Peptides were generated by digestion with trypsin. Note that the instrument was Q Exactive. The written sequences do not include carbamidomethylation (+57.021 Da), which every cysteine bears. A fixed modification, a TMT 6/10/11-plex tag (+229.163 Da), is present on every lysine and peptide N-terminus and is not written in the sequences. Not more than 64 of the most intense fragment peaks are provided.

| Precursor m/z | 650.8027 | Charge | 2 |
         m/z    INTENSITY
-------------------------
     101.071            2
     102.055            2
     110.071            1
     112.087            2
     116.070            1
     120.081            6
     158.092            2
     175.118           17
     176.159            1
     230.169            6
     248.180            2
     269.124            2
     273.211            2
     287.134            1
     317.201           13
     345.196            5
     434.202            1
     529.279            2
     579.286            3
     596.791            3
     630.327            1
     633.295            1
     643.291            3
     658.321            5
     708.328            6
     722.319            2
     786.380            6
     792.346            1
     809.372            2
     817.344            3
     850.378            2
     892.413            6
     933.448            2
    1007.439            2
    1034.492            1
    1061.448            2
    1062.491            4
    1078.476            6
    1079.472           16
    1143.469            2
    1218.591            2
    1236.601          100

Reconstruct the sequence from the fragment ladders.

Since the precursor at m/z 650.8027 has charge 2+, its neutral mass is 1299.591 Da.

Starting from water plus a proton (19.018), the y series reads from the C-terminus:
y1 175.118: +156.100 = R
y? 579.286: +404.168 = a gap, left open
y? 708.328: +129.042 = E
y? 809.372: +101.044 = T
MH+ - last y ion: 491.23 = a gap that fits D + M(+15.99), or M + M, after taking off the terminal +229.16 (order open)

b series | from N-terminus | start H+ (1.007):
b1 345.196: +344.189 = D with the terminal +229.16
b? 722.319: +377.123 = a gap, left open
b? 850.378: +128.059 = Q
Gap between the last b ion and the whole peptide (MH+, less water): 432.21 = a gap, left open

The complement of y 809.372 lies 147.04 from b 345.196: M(+15.99)
The complement of y 175.118 lies 276.11 from b 850.378: a gap that fits E + F (order open)

So far the sequence reads DM[Oxidation]TEQ<276.11>R, with masses in place of the unread parts.

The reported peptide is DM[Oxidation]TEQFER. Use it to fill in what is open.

276.11: FE, 276.111 by calculation
Whole peptide: calculated 1299.597 Da, measured 1299.591.

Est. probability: 99%
Fragment annotation: 175.118 y1, 579.286 y4, 708.328 y5, 809.372 y6, 345.196 b1, 722.319 b4, 850.378 b5, 158.092 y1-NH3, 287.134 y2-NH3, 434.202 y3-NH3, 792.346 y6-NH3, 892.413 y7-CH4SO, 529.279 b3-CH4SO, 658.321 b4-CH4SO, 786.380 b5-CH4SO, 933.448 b6-CH4SO, 1062.491 b7-CH4SO, 317.201 a1, 101.071 immonium Q, 102.055 immonium E, 112.087 immonium R-NH3, 120.081 immonium F, 230.169 cleaved tag